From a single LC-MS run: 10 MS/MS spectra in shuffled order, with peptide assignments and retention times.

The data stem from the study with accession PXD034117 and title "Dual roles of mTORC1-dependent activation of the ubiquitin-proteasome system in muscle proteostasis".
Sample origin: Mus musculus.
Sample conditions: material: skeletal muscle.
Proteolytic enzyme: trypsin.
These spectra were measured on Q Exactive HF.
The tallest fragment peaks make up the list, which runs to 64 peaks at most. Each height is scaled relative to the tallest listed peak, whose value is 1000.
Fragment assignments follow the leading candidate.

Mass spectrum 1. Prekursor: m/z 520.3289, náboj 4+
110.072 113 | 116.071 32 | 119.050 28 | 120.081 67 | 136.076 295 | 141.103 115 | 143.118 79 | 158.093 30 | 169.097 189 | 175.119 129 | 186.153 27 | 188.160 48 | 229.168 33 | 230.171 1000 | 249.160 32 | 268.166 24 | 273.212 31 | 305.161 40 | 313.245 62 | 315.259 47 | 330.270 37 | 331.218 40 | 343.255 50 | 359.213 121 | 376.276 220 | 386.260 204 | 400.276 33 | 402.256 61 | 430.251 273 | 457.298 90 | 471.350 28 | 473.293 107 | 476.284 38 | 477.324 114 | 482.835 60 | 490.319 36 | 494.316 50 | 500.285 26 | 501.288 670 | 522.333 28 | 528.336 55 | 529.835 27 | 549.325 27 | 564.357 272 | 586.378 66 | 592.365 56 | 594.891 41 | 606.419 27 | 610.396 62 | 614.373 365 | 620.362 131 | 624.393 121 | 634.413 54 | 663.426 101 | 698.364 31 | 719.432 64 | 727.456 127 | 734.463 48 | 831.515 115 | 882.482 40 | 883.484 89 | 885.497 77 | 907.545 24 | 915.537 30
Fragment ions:
376.276 y1 +K(+229.16)
477.324 y2 +T
564.357 y3 +S
663.426 y4 +V
734.463 y5 +A
831.515 y6 +P
594.891 y7++ +K(+229.16)
359.213 b1 +(+229.16)-E
430.251 b2 +A
501.288 b3 +A
614.373 b4 +I
727.456 b5 +L
624.393 b7++ +YK(+229.16)
586.378 y7-NH3++
331.218 a1
402.256 a2
473.293 a3
141.103 internal-PA-CO
169.097 internal-PA
268.166 internal-PAV
634.413 internal-LYK(+229.16)
136.076 imm Y
230.171 whole tag
Proposed peptide: (+229.16)-EAAILYK(+229.16)PAVSTK(+229.16) (prob. 99%)
Eluted at 48.0 min

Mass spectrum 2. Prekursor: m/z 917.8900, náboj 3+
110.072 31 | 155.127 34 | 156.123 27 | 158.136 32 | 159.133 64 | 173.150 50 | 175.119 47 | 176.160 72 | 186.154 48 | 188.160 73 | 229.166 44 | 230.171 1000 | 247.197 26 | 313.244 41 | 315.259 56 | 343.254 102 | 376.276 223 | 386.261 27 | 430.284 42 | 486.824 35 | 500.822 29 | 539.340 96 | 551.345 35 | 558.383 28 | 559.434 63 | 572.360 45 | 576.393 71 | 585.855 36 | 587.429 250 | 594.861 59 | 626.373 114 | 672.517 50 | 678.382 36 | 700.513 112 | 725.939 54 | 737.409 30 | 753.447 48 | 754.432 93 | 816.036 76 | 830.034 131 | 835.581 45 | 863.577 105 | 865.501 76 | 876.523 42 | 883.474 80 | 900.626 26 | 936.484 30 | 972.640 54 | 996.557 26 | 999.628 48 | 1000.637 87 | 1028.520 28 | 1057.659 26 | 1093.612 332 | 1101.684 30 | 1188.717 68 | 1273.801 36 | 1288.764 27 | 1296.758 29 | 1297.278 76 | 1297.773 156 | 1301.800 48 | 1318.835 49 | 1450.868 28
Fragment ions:
376.276 y1 +K(+229.16)
539.340 y2 +Y
626.373 y3 +S
754.432 y4 +Q
883.474 y5 +E
996.557 y6 +L
1093.612 y7 +P
1450.868 y8 +K(+229.16)
725.939 y8++
876.523 y11++ +TSI
587.429 b1 +(+229.16)-K(+229.16)
700.513 b2 +I
863.577 b3 +Y
1000.637 b4 +H
500.822 b4++
1101.684 b5 +T
551.345 b5++
1188.717 b6 +S
594.861 b6++
1301.800 b7 +I
830.034 b8++ +K(+229.16)
999.628 b11++ +PLE
737.409 y4-NH3
585.855 b6-H2O++
559.434 a1
672.517 a2
835.581 a3
972.640 a4
1273.801 a7
558.383 internal-SIK(+229.16)
110.072 imm H
230.171 whole tag
Proposed peptide: (+229.16)-K(+229.16)IYHTSIK(+229.16)PLEQSYK(+229.16) (prob. 90%)
Eluted at 38.0 min

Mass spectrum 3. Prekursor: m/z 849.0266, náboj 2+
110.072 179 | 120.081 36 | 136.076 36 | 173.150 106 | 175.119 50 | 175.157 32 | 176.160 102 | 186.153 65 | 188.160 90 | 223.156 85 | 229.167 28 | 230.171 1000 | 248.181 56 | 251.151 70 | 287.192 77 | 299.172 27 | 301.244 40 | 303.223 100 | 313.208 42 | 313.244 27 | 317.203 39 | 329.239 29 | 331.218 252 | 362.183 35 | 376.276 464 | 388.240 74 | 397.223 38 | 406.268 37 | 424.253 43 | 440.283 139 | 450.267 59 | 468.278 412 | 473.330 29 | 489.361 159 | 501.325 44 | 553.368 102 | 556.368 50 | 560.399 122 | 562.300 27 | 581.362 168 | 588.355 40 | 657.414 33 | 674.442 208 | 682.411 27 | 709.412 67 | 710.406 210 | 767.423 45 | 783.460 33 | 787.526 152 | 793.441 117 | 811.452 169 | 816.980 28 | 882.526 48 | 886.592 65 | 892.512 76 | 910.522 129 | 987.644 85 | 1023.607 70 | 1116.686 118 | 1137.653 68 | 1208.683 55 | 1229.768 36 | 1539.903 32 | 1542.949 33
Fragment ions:
376.276 y1 +K(+229.16)
489.361 y2 +L
560.399 y3 +A
674.442 y4 +N
787.526 y5 +I
886.592 y6 +V
987.644 y7 +T
1116.686 y8 +E
1229.768 y9 +I
331.218 b1 +(+229.16)-T
468.278 b2 +H
581.362 b3 +I
710.406 b4 +E
811.452 b5 +T
910.522 b6 +V
1023.607 b7 +I
1137.653 b8 +N
1208.683 b9 +A
657.414 y4-NH3
450.267 b2-H2O
793.441 b5-H2O
397.223 b5-H2O++
892.512 b6-H2O
303.223 a1
440.283 a2
553.368 a3
682.411 a4
783.460 a5
882.526 a6
223.156 internal-HI-CO
251.151 internal-HI
299.172 internal-INA
110.072 imm H
230.171 whole tag
Proposed peptide: (+229.16)-THIETVINALK(+229.16) (prob. 99%)
Eluted at 56.3 min

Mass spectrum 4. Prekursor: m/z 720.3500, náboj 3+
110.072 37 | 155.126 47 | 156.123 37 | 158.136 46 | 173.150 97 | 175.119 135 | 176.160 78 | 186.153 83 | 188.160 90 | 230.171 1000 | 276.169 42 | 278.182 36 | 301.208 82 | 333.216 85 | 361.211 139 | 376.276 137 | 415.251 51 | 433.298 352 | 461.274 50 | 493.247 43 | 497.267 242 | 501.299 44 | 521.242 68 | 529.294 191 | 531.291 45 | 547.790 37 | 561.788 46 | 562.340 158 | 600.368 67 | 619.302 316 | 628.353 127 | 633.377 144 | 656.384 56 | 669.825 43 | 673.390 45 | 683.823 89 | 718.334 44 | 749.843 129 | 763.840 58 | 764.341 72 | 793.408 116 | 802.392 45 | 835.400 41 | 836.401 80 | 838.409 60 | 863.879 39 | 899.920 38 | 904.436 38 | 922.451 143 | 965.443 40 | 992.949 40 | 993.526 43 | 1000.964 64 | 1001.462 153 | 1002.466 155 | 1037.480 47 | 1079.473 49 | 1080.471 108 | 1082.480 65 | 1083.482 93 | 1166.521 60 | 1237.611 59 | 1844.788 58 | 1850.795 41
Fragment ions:
376.276 y1 +K(+229.16)
433.298 y2 +G
562.340 y3 +E
633.377 y4 +A
793.408 y5 +C(+57.02)
922.451 y6 +E
1037.480 y7 +D
1166.521 y8 +E
899.920 y11++ +C(+57.02)K(+229.16)D
361.211 b1 +(+229.16)-M
521.242 b2 +C(+57.02)
993.526 b4 +K(+229.16)D
497.267 b4++
561.788 b5++ +E
619.302 b6++ +D
683.823 b7++ +E
763.840 b8++ +C(+57.02)
863.879 b10++ +AE
904.436 y6-H2O
333.216 a1
493.247 a2
230.171 whole tag
764.341 b8++ M+1
Proposed peptide: (+229.16)-MC(+57.02)K(+229.16)DEDEC(+57.02)AEGK(+229.16) (prob. 90%)
Eluted at 26.4 min

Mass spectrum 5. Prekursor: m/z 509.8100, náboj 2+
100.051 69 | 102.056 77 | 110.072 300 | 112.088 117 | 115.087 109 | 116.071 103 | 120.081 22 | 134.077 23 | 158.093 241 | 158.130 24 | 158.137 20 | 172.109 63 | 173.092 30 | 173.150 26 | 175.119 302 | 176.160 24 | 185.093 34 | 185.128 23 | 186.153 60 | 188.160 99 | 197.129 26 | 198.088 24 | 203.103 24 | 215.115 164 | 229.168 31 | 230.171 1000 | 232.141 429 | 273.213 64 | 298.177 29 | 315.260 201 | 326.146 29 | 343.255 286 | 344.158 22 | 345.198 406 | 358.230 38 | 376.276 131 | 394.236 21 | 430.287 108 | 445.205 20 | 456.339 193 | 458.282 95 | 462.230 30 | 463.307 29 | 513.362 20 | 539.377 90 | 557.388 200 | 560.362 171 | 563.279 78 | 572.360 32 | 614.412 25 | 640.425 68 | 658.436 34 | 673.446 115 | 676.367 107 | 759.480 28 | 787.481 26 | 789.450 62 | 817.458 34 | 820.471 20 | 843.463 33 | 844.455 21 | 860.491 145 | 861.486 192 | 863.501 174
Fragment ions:
175.119 y1 +R
232.141 y2 +G
462.230 y4 +TE
563.279 y5 +T
676.367 y6 +L
343.255 b1 +(+229.16)-I
456.339 b2 +L
557.388 b3 +T
658.436 b4 +T
787.481 b5 +E
158.093 y1-NH3
215.115 y2-NH3
344.158 y3-NH3
445.205 y4-NH3
539.377 b3-H2O
640.425 b4-H2O
315.260 a1
759.480 a5
102.056 imm E
112.088 imm R-NH3
230.171 whole tag
Proposed peptide: (+229.16)-ILTTEGR (prob. 99%)
Eluted at 30.4 min

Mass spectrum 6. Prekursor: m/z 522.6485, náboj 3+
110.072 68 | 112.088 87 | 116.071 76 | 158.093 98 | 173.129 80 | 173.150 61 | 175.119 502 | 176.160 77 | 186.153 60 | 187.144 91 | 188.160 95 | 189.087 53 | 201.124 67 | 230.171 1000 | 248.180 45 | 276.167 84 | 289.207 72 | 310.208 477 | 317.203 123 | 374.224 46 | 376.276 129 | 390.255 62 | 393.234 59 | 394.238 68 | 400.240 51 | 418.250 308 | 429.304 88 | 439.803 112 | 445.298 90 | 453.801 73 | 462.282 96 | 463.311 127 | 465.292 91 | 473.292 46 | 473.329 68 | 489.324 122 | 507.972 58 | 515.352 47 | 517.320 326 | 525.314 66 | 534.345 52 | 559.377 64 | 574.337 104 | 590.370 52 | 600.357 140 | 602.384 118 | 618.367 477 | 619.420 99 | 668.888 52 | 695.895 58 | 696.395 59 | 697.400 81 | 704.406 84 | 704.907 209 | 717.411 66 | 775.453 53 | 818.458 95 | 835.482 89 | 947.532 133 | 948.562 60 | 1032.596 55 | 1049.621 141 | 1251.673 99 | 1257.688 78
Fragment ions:
175.119 y1 +R
310.208 y3++ +SK(+229.16)
835.482 y5 +TD
948.562 y6 +I
1049.621 y7 +T
525.314 y7++
317.203 b1 +(+229.16)-S
418.250 b2 +T
517.320 b3 +V
618.367 b4 +T
947.532 b7 +ITD
158.093 y1-NH3
515.352 y2-NH3
602.384 y3-NH3
717.411 y4-NH3
818.458 y5-NH3
1032.596 y7-NH3
400.240 b2-H2O
600.357 b4-H2O
289.207 a1
390.255 a2
489.324 a3
590.370 a4
173.129 internal-TV-CO
201.124 internal-TV
445.298 internal-SK(+229.16)
112.088 imm R-NH3
230.171 whole tag
Proposed peptide: (+229.16)-STVTITDSK(+229.16)R (prob. 99%)
Eluted at 27.0 min

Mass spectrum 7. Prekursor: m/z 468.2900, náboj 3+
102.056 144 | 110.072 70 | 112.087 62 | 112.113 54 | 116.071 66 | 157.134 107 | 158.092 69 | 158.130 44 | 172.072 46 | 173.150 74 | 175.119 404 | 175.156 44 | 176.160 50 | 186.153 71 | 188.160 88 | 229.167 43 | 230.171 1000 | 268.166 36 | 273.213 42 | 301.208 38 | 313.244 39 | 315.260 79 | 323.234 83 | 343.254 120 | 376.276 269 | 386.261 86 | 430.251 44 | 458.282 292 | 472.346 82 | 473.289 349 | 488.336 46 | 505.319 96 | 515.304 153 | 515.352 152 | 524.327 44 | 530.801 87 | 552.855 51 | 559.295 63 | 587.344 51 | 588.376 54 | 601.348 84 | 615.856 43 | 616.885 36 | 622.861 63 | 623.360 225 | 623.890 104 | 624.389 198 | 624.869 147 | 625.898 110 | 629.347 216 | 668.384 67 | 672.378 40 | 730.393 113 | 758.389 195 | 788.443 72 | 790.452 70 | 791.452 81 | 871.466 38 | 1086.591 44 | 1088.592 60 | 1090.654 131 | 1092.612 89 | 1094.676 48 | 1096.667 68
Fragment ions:
175.119 y1 +R
323.234 y3++ +IK(+229.16)
473.289 y6++ +GNE
530.801 y7++ +D
343.254 b1 +(+229.16)-L
458.282 b2 +D
515.304 b3 +G
629.347 b4 +N
758.389 b5 +E
871.466 b6 +I
158.092 y1-NH3
515.352 y2-NH3
315.260 a1
601.348 a4
730.393 a5
102.056 imm E
112.087 imm R-NH3
230.171 whole tag
Proposed peptide: (+229.16)-LDGNEIK(+229.16)R (prob. 90%)
Eluted at 33.5 min

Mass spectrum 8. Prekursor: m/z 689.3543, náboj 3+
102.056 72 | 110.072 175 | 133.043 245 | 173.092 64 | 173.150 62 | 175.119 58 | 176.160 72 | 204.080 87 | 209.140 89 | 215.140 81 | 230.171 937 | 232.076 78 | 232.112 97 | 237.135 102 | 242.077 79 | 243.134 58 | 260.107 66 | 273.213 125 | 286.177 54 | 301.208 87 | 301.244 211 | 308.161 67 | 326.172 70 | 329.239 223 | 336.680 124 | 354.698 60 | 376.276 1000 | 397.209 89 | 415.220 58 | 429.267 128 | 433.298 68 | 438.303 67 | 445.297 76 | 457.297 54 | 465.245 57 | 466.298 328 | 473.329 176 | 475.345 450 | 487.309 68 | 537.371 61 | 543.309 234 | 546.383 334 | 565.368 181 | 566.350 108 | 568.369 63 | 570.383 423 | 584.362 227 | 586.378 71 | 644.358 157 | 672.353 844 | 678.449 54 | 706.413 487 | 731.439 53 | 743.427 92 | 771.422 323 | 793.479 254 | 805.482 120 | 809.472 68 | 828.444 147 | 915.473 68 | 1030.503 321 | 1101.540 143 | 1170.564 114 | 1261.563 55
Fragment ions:
376.276 y1 +K(+229.16)
475.345 y2 +V
546.383 y3 +A
706.413 y4 +C(+57.02)
805.482 y5 +V
301.208 b1 +(+229.16)-A
429.267 b2 +Q
543.309 b3 +N
672.353 b4 +E
771.422 b5 +V
828.444 b6 +G
915.473 b7 +S
1030.503 b8 +D
1101.540 b9 +A
1261.563 b10 +C(+57.02)
273.213 a1
644.358 a4
743.427 a5
204.080 internal-AC(+57.02)-CO
232.076 internal-AC(+57.02)
232.112 internal-C(+57.02)V-CO
260.107 internal-C(+57.02)V
102.056 imm E
133.043 imm C(cam)
230.171 whole tag
Proposed peptide: (+229.16)-AQNEVGSDAC(+57.02)VC(+57.02)AVK(+229.16) (prob. 99%)
Eluted at 37.1 min

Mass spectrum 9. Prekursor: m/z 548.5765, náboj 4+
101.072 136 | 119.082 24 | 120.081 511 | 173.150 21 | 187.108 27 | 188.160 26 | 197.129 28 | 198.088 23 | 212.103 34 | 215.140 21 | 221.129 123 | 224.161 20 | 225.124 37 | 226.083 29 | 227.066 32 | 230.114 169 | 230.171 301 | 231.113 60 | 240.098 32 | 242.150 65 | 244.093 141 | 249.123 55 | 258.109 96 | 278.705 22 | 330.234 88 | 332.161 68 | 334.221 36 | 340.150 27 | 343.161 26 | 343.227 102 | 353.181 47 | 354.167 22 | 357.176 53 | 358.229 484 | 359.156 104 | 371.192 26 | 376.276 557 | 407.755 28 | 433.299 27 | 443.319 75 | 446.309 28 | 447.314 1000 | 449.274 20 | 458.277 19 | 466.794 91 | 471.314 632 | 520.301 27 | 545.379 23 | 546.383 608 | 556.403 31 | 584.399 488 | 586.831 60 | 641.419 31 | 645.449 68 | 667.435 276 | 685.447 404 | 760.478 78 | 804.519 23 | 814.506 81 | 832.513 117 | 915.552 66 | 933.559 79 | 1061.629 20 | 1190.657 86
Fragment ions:
376.276 y1 +K(+229.16)
447.314 y2 +A
224.161 y2++
546.383 y3 +V
645.449 y4 +V
760.478 y5 +D
358.229 b1 +(+229.16)-Q
471.314 b2 +L
584.399 b3 +I
685.447 b4 +T
832.513 b5 +F
933.559 b6 +T
1061.629 b7 +Q
1190.657 b8 +E
667.435 b4-H2O
814.506 b5-H2O
915.552 b6-H2O
330.234 a1
443.319 a2
556.403 a3
804.519 a5
197.129 internal-IT-H2O
212.103 internal-TQ-H2O
215.140 internal-IT
221.129 internal-TF-CO
230.114 internal-TQ
231.113 internal-TF-H2O
240.098 internal-QE-H2O
242.150 internal-LQ
244.093 internal-QD
249.123 internal-TF
258.109 internal-QE
343.161 internal-QDV
353.181 internal-QEL-H2O
357.176 internal-LQD
359.156 internal-TQE
371.192 internal-QEL
101.072 imm Q
120.081 imm F
230.171 whole tag
Proposed peptide: (+229.16)-QLITFTQELQDVVAK(+229.16) (prob. 99%)
Eluted at 90.1 min

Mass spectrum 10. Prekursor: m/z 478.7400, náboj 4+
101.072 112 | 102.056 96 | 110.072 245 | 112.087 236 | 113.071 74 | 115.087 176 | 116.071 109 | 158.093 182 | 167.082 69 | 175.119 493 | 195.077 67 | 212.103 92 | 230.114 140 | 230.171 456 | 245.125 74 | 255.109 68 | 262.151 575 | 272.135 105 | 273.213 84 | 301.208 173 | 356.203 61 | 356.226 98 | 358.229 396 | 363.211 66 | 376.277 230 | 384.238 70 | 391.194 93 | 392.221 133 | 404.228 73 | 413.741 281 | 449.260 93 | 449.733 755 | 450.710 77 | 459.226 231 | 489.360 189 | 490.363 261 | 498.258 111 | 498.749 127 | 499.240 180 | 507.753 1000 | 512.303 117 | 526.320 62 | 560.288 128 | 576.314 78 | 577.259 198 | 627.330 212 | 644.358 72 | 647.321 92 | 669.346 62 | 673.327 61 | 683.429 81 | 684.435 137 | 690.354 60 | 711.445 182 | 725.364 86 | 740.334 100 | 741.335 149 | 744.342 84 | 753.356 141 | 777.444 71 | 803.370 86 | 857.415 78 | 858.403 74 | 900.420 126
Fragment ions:
175.119 y1 +R
262.151 y2 +S
391.194 y3 +E
577.259 y5 +GE
245.125 y6+++ +R
459.226 y8++ +PS
507.753 y9++ +P
301.208 b1 +(+229.16)-A
358.229 b2 +G
512.303 b4 +PG
627.330 b5 +D
392.221 b6++ +R
449.733 b7++ +D
498.258 b8++ +P
158.093 y1-NH3
803.370 y7-NH3
900.420 y8-NH3
450.710 y8-NH3++
498.749 y9-H2O++
499.240 y9-NH3++
273.213 a1
212.103 internal-GPG
272.135 internal-DR
102.056 imm E
112.087 imm R-NH3
230.171 whole tag
Proposed peptide: (+229.16)-AGPGDRDPPSRGEESR (prob. 90%)
Eluted at 14.7 min